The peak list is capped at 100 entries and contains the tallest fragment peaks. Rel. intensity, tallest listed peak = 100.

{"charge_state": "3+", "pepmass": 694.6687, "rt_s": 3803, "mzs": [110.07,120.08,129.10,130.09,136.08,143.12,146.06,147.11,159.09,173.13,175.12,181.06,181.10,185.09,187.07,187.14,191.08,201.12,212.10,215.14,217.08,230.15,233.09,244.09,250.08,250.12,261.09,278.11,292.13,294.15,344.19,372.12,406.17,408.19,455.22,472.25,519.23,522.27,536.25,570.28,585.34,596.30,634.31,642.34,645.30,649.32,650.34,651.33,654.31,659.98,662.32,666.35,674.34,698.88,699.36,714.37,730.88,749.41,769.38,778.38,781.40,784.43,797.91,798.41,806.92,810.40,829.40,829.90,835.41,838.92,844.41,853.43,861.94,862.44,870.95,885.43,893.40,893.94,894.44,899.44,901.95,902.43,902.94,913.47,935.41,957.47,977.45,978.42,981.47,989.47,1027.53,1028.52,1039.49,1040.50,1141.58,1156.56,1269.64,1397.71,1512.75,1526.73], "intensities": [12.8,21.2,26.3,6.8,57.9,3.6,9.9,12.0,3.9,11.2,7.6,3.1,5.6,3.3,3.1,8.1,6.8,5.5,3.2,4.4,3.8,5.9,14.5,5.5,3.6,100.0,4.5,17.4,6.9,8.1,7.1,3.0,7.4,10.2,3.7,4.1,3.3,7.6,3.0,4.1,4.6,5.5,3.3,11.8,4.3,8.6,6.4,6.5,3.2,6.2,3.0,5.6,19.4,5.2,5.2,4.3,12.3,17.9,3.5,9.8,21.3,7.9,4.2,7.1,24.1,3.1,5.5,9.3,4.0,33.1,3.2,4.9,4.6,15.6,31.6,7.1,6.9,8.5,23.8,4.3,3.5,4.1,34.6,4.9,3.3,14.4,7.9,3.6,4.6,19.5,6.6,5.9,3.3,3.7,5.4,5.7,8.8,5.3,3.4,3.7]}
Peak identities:
mz,ion
147.11,y1
294.15,y2
408.19,y3
536.25,y4
778.38,y6
893.40,y7
674.34,y11(2+)
730.88,y12(2+)
781.40,y13(2+)
838.92,y14(2+)
902.94,y15(2+)
278.11,b2
406.17,b3
129.10,y1-H2O
130.09,y1-NH3
230.15,y2-CH4SO
344.19,y3-CH4SO
472.25,y4-CH4SO
585.34,y5-CH4SO
642.34,y11-CH4SO(2+)
698.88,y12-CH4SO(2+)
749.41,y13-CH4SO(2+)
806.92,y14-CH4SO(2+)
870.95,y15-CH4SO(2+)
893.94,y15-H2O(2+)
894.44,y15-NH3(2+)
261.09,b2-NH3
522.27,b9-H2O(2+)
829.40,b14-NH3(2+)
250.12,a2
187.14,internal TI-CO
215.14,internal TI
217.08,internal DT
244.09,internal QD
292.13,internal YQ
136.08,Imm-Y
829.90,b14-NH3(2+)+i
Sequence: NYQDTIGRLQDEIQNM[+15.9949]K
Est. probability: 0.99
PTMs: oxidation on M16
Formula: C86H140N26O32S
Theoretical neutral mass: 2080.9848 Da
Matched intensity: 61%
Bonds covered: 11 of 16
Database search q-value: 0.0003
Observed mass: 2080.984 Da
Termini: one end was not made by the enzyme
Residues whose order the peaks leave open: N1-Y2, G7-Q10, E12-I13

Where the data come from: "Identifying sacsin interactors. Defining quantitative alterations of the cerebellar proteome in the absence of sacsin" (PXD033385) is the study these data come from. Species listed for the study: Homo sapiens and Mus musculus. The sample: strain: C57BL/6; material: cerebellum; genotype: Sacs knockout; extract: whole tissue lysate (8 M urea); method: Orbitrap Exploris 480. Digest: trypsin. The spectra were recorded with HCD fragmentation.